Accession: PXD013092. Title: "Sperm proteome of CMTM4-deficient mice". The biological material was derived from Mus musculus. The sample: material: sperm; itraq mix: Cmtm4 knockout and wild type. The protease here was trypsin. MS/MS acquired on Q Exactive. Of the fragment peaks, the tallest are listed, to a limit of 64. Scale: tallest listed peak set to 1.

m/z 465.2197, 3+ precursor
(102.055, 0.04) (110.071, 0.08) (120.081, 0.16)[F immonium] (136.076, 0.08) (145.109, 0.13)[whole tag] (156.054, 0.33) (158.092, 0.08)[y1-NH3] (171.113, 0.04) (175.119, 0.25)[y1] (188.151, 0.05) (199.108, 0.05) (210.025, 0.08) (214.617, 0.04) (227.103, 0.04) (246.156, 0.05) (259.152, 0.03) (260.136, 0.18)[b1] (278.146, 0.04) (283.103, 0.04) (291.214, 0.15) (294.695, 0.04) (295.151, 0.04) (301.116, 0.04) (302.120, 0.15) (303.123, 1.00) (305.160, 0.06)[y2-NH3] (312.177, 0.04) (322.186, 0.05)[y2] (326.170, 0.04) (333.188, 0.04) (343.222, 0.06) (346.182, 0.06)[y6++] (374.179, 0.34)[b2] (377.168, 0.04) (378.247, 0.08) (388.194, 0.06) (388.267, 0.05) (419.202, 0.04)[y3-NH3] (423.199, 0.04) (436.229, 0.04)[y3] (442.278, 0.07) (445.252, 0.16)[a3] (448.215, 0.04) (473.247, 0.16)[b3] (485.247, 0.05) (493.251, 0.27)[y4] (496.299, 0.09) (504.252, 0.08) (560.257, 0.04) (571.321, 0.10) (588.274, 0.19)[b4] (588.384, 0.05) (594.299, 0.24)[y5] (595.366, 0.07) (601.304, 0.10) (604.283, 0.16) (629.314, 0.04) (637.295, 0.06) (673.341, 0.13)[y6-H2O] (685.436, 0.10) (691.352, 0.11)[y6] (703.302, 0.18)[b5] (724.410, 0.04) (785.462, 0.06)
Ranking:
#1 (itraq4)-DNVDDPTGNFR (prob. 0.99)
PTMs: an iTRAQ 4-plex tag on the N-terminus | Theoretical neutral mass: 1392.6392 Da | Precursor error: -1.4 ppm | Share of listed intensity explained: 41% | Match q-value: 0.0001 | Measured neutral mass: 1392.637 Da | Order not fixed by the main ion series: none